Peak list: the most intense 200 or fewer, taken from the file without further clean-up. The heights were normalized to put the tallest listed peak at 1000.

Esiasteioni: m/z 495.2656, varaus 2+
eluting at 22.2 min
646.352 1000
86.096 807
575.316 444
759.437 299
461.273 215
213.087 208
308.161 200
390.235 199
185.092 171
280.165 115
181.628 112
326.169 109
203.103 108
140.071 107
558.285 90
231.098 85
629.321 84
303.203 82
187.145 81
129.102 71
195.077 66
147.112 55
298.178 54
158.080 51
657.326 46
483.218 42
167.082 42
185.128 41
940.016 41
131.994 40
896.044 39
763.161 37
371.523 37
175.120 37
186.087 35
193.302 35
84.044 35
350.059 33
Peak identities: 84.044: imm E-H2O, 86.096: imm L/I, 129.102: y1-H2O, 147.112: y1, 185.128: internal-IA, 186.087: internal-AN, 203.103: a2, 213.087: b2-H2O, 231.098: b2, 303.203: y3, 326.169: b3-H2O, 390.235: y4, 461.273: y5, 558.285: y6-NH3, 575.316: y6, 629.321: y7-NH3, 646.352: y7, 759.437: y8
Plausible peptides:
  ETIANASGVK (prob. 0.99)
Elemental formula: C41H72N12O16
Mass error: -2.3 ppm
Precursor neutral mass: 988.517 Da
Termini: one end was not made by the enzyme

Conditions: This sample is of Arabidopsis thaliana origin. Experimental condition: genotype: DCS2 overexpression (YFP tag); treatment: immunoprecipitation bait DCS2 (YFP tag). Enzyme used for proteolysis: trypsin. Peptides were fragmented with HCD and the spectra were recorded on Orbitrap Fusion.